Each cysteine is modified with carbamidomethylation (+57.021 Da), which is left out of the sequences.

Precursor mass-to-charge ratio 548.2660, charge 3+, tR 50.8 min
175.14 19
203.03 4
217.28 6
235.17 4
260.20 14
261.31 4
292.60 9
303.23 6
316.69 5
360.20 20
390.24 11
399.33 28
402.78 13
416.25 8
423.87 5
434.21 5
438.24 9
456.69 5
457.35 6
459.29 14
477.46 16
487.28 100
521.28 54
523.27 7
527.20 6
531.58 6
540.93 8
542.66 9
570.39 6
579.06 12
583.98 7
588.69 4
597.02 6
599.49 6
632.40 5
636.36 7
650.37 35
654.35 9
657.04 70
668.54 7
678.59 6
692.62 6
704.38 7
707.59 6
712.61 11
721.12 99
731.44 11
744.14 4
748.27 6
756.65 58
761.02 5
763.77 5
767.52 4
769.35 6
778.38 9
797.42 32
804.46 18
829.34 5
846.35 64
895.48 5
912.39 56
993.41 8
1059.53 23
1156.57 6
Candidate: RMAGAPFDFESMKR (prob. 0.99)
PTMs: none | Molecular formula: C71H111N21O20S2 | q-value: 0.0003 | Protein's organism: Pogona vitticeps | Neutral mass: 1641.776 Da | Order not shown by the fragments: R1-M2, A3-A5
Peak identities:
175.14 19 y1+
203.03 4 ?
217.28 6 ?
235.17 4 ?
260.20 14 a2+
261.31 4 ?
292.60 9 b6++
303.23 6 y2+
316.69 5 ?
360.20 20 ?
390.24 11 ?
399.33 28 y6++
402.78 13 ?
416.25 8 ?
423.87 5 b8++
434.21 5 y3+
438.24 9 ?
456.69 5 y7++
457.35 6 ?
459.29 14 a5+
477.46 16 ?
487.28 100 b5+
521.28 54 y4+
523.27 7 ?
527.20 6 ?
531.58 6 ?
540.93 8 ?
542.66 9 p-H2O+++
570.39 6 ?
579.06 12 y9++
583.98 7 ?
588.69 4 ?
597.02 6 ?
599.49 6 ?
632.40 5 y5-H2O+
636.36 7 ?
650.37 35 y5+
654.35 9 ?
657.04 70 ?
668.54 7 ?
678.59 6 y12++
692.62 6 ?
704.38 7 ?
707.59 6 ?
712.61 11 ?
721.12 99 ?
731.44 11 b7+
744.14 4 ?
748.27 6 ?
756.65 58 ?
761.02 5 ?
763.77 5 ?
767.52 4 ?
769.35 6 ?
778.38 9 ?
797.42 32 y6+
804.46 18 ?
829.34 5 b8-NH3+
846.35 64 b8+
895.48 5 ?
912.39 56 y7+
993.41 8 b9+
1059.53 23 y8+
1156.57 6 y9+

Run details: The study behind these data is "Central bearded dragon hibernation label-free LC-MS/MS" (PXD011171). Sample from Pogona vitticeps. The peptides come from proteins digested with trypsin. Mass spectrometer: Orbitrap Fusion Lumos. Fragments were measured at unit resolution, so match them within 0.5 m/z.